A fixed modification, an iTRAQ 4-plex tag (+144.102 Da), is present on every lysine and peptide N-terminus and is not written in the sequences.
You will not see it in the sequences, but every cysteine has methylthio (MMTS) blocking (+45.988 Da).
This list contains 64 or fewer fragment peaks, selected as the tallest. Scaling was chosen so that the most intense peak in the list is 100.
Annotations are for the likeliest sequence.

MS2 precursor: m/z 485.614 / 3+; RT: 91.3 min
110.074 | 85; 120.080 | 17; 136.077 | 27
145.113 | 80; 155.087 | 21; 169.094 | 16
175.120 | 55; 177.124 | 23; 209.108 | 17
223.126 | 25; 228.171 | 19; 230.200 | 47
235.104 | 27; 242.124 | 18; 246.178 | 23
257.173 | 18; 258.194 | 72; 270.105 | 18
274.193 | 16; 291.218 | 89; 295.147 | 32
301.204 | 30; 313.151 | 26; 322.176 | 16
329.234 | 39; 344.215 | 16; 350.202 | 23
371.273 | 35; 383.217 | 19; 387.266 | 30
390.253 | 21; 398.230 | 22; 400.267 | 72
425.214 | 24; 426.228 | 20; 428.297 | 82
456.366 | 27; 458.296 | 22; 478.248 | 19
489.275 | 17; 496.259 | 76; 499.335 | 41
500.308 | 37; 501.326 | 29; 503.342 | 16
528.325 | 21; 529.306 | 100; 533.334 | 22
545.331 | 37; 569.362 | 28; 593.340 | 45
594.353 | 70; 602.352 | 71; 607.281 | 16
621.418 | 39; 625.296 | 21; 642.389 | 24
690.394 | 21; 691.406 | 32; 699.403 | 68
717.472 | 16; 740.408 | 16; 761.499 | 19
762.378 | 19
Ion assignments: 175.120 (y1 +R) | 274.193 (y2 +V) | 387.266 (y3 +I) | 545.331 (y5 +SA) | 602.352 (y6 +G) | 699.403 (y7 +P) | 350.202 (y7++) | 258.194 (b1 +I) | 329.234 (b2 +A) | 400.267 (b3 +A) | 529.306 (b4 +E) | 642.389 (b5 +L) | 398.230 (y8-H2O++) | 230.200 (a1) | 313.151 (int PGSA) | 426.228 (int PGSAI)
Candidate: IAAELNPGSAIVR
Chance of being right: 0.99
Close rivals: none
Mods: only the fixed ones; Formula: C61[13C]3H111N18[15N]O19; Calculated mass: 1453.8375 Da; Matched intensity: 33%; Bonds covered: 11 of 12; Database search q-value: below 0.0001; Species: Acidithiobacillus ferrooxidans

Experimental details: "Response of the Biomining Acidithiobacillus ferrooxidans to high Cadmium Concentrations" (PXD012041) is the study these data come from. Sample origin: Acidithiobacillus ferrooxidans ATCC 53993. Experimental condition: strain: ATCC 53993; material: cells; itraq mix: control (114), adapted to 100 mM CdSO4 (115), 60 min shock in 75 mM CdSO4 (116). Digestion enzyme: trypsin. Instrument = TripleTOF 5600.